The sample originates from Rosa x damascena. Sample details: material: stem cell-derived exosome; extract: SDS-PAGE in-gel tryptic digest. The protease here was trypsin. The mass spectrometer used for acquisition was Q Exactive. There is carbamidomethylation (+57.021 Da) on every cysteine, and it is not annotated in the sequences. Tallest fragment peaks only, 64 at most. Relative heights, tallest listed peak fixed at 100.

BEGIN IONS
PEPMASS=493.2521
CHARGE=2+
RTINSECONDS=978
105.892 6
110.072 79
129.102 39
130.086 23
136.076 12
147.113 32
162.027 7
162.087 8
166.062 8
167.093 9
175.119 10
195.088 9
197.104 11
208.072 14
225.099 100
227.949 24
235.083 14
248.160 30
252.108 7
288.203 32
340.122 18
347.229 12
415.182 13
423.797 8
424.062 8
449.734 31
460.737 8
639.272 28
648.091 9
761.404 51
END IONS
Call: SHDVAEVTK (99%)
PTMs: none
Precursor error: +2.1 ppm
Backbone bonds with an ion: 6 of 8
From protein: Putative Blue (Type 1) copper binding protein (RchiOBHm_Chr2g0088011, A0A2P6RIS2)
Measured neutral mass: 984.490 Da
Order taken from the database: V4-E6
Interpreted peaks:
b2 225.10
imm H 110.07
y7 761.40
y1-H2O 129.10
y1 147.11
y8++ 449.73
y2 248.16
b6 639.27
y1-NH3 130.09
b3 340.12
int(DVAE) 415.18
y3 347.23
a2 197.10